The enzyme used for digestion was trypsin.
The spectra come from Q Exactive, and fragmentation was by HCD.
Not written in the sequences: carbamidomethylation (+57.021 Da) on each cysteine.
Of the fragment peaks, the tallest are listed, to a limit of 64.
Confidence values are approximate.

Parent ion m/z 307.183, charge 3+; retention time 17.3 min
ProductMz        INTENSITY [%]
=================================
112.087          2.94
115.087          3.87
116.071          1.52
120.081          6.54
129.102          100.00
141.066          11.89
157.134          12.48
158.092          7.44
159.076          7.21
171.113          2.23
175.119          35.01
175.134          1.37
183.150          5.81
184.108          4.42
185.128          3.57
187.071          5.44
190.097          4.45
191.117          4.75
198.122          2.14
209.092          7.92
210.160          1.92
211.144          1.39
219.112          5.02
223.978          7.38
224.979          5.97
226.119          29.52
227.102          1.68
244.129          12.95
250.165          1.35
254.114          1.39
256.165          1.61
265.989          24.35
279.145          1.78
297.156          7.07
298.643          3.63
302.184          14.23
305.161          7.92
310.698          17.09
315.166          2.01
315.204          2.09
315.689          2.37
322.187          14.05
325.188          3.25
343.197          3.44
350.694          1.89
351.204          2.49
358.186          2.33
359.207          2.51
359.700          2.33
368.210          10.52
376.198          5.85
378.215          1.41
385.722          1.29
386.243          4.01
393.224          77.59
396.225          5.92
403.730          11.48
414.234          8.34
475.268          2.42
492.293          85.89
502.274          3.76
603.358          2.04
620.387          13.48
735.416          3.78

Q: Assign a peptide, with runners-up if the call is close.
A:
1. LADKVAFR (confidence 99%)

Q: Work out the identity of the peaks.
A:
| m/z | ion |
|---|---|
| 492.29 | y4 |
| 393.22 | y3 |
| 175.12 | y1 |
| 310.70 | y5²⁺ |
| 302.18 | y5-NH3²⁺ |
| 322.19 | y2 |
| 620.39 | y5 |
| 244.13 | int(DK) |
| 157.13 | a2 |
| 403.73 | y7²⁺ |
| 368.21 | y6²⁺ |
| 414.23 | int(ADKV) |
| 305.16 | y2-NH3 |
| 158.09 | y1-NH3 |
| 159.08 | int(AD-CO) |
| 120.08 | immonium F |
| 376.20 | y3-NH3 |
| 187.07 | int(AD) |
| 219.11 | int(AF) |
| 191.12 | int(AF-CO) |
| 735.42 | y6 |
| 185.13 | b2 |
| 343.20 | int(DKV) |
| 112.09 | immonium R-NH3 |
| 359.21 | y6-H2O²⁺ |
| 475.27 | y4-NH3 |
| 359.70 | y6-NH3²⁺ |
| 171.11 | int(VA) |
| 603.36 | y5-NH3 |
| 315.17 | int(ADK) |

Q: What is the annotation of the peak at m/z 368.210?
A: Peak m/z 368.210 -> y6²⁺: the last 6 residues (DKVAFR), charge 2+.

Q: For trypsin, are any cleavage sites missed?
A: The enzyme failed to cut after K4, giving a count of 1.

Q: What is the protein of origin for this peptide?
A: Complement C3 isoform X1 (LOC106564830, A0A1S3L7F1), residues 1443 to 1450 (other genes whose proteins hold it: 1).